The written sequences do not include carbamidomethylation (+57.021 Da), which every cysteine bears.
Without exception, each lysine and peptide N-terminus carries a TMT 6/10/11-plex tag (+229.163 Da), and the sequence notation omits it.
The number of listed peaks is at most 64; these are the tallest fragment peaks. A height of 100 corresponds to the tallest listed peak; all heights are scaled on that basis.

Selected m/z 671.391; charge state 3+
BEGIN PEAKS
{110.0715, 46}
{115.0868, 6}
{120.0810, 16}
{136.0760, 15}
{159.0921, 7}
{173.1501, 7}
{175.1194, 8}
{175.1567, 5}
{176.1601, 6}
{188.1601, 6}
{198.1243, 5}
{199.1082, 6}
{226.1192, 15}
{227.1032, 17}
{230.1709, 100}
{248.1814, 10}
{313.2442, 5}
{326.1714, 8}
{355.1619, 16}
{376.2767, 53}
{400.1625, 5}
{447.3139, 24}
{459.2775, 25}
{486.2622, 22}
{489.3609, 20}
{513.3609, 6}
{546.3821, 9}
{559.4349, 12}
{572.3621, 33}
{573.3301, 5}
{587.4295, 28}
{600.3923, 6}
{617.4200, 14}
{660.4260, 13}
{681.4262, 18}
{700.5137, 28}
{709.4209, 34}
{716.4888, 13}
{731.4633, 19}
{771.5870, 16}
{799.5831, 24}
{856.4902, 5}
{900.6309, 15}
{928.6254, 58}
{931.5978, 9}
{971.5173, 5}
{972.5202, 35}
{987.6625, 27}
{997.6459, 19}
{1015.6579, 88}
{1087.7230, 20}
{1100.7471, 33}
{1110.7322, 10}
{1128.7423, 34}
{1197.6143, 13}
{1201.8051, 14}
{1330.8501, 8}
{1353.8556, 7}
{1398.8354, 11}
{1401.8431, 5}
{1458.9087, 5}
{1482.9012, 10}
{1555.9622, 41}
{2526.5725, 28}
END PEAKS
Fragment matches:
cleaved tag: 230.1709
y1: 376.2767
imm(H): 110.0715
b4: 709.4209
b3: 572.3621
b2: 459.2775
b6^2: 486.2622
y2: 489.3609
a4: 681.4262
imm(F): 120.0810
y3: 617.4200
b8: 1197.6143
y4: 716.4888
internal PEV: 326.1714
y3-17: 600.3923
b5: 856.4902
b6: 971.5173
internal HFD: 400.1625
Peptide: TQIHFDPEVVQIK
ID confidence: 0.99
Could also be: nothing close
Mods: only the fixed ones
Molecular formula: C87[13C]8H152N20[15N]2O25
Share of listed intensity explained: 35%
Bond coverage: 10 of 12
From protein: MAP3K12-binding inhibitory protein 1 (MBIP, Q9NS73)
Protein positions: 141-153
Protein's organism: Homo sapiens
Observed mass: 2011.151 Da
Order taken from the database: T1-Q2, P7-E8

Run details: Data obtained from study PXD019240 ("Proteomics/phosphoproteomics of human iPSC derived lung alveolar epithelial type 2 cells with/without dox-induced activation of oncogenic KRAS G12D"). The biological material was derived from Homo sapiens. Conditions of this sample: strain: iPSC line with NKX2-1 GFP and SFTPC tdTomato reporters; material: iPSC-derived alveolar epithelial type 2 cells; genotype: doxycycline-inducible KRAS G12D in AAVS1; extract: whole proteome; tmt mix: doxycycline vs vehicle. Enzyme used for proteolysis: trypsin. The instrument used was Q Exactive HF-X. The software merged each recognised isotope cluster into one peak at charge 1.